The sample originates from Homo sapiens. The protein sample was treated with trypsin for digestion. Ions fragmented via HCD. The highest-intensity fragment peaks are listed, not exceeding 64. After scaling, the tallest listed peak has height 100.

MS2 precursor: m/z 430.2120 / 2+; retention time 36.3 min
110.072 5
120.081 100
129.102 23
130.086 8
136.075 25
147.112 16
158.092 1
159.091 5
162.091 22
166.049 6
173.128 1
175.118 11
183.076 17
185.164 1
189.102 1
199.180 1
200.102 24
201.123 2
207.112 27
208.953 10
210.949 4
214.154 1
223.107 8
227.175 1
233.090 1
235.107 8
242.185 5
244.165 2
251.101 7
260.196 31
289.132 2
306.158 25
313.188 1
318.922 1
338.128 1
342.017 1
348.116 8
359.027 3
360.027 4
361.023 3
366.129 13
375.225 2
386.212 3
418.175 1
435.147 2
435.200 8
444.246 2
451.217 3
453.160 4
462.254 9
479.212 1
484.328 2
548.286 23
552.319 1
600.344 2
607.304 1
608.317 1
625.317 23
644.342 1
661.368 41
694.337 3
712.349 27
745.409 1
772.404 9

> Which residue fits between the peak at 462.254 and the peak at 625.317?
The residue mass of tyrosine (Y) is 163.063, which matches the gap of 163.063.

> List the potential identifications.
FSYSN[+0.9840]LK (confident)

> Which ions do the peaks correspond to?
* 120.081 = imm F
* 129.102 = y1-H2O
* 130.086 = y1-NH3
* 136.075 = imm Y
* 147.112 = y1
* 207.112 = a2
* 223.107 = internal SY-CO
* 233.090 = internal SY-H2O
* 235.107 = b2
* 242.185 = y2-H2O
* 251.101 = internal SY
* 260.196 = y2
* 348.116 = internal YSN[+0.9840]-H2O
* 366.129 = internal YSN[+0.9840]
* 375.225 = y3
* 444.246 = y4-H2O
* 453.160 = internal SYSN[+0.9840]
* 462.254 = y4
* 479.212 = internal YSN[+0.9840]L
* 607.304 = y5-H2O
* 625.317 = y5
* 694.337 = y6-H2O
* 712.349 = y6

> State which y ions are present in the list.
y1, y2, y3, y4, y5 and y6.

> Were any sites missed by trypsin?
No missed cleavages.

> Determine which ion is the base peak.
What appears at m/z 120.081 is imm F, namely the immonium ion of phenylalanine.

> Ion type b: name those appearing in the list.
b2.